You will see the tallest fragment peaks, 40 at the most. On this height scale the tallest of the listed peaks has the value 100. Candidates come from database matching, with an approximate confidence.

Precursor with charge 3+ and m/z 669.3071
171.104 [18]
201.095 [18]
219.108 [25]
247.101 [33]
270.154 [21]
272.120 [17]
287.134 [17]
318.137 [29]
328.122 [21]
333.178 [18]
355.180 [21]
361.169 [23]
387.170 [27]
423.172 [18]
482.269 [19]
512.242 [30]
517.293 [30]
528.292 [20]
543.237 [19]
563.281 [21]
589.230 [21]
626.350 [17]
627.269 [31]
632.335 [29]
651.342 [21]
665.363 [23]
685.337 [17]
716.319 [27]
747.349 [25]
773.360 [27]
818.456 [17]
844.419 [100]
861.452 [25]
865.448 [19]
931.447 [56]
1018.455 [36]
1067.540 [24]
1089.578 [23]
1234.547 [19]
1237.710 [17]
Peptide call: MDAAAELANTSSPDDALDAK
How sure: fairly confident, 90%
Mods: none | Precursor error: +2.4 ppm | Precursor neutral mass: 2004.899 Da
Ions assigned: 287.134 internal-ANT, 333.178 y3, 517.293 y5, 589.230 b6, 627.269 internal-PDDALD, 632.335 y6, 747.349 y7, 773.360 b8, 844.419 y8, 931.447 y9, 1018.455 y10

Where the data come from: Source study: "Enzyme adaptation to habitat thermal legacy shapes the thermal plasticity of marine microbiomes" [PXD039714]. Sample conditions: organism: marine sediment microbial community; material: marine sediment proteome. Digestion of the proteins employed trypsin. Instrument = TripleTOF 5600.